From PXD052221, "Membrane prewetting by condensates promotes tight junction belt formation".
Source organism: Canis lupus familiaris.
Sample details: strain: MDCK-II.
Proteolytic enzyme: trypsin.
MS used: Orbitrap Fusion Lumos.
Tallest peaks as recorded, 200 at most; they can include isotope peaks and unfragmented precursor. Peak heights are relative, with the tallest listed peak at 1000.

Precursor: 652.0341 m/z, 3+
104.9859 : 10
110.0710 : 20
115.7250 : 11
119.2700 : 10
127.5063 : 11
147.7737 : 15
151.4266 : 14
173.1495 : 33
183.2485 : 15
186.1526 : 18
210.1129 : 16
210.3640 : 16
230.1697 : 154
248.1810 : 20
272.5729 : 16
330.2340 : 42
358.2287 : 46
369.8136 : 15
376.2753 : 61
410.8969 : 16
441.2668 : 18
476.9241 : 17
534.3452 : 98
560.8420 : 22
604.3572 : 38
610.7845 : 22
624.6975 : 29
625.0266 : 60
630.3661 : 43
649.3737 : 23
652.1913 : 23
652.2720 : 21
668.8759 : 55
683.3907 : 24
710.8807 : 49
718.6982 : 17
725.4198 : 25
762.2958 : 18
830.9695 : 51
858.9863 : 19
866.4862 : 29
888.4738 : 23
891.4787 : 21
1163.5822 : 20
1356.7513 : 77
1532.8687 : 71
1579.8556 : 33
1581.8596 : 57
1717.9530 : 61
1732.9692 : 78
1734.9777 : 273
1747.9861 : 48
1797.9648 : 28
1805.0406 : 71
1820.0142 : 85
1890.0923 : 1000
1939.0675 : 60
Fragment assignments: 376.2753 -> y1 +K(tmt) | 534.3452 -> y3 +SA | 649.3737 -> y4 +D | 560.8420 -> y6²⁺ +NK(tmt) | 604.3572 -> y7²⁺ +S | 668.8759 -> y8²⁺ +E | 725.4198 -> y9²⁺ +L | 358.2287 -> b1 +(tmt)-Q | 710.8807 -> b8²⁺ | 1532.8687 -> y10-CH4SO | 1579.8556 -> y10-NH3 | 441.2668 -> b2-CH4SO | 683.3907 -> b4-CH4SO | 1356.7513 -> b8-CH4SO | 330.2340 -> a1 | 230.1697 -> whole tag
Best candidate: (tmt)-QM(ox)LESNK(tmt)DSAK(tmt)
Estimated confidence: confident
Formula: C74[13C]12H147N18[15N]3O27S | Calculated monoisotopic mass: 1953.0810 Da | Mass error: -0.3 ppm | Matched intensity: 26% | Bonds covered: 8 of 10 | Source protein: AP-3 complex subunit beta-1 (AP3B1, Q7YRF1) | Order not fixed by the main ion series: N6-K7, S9-A10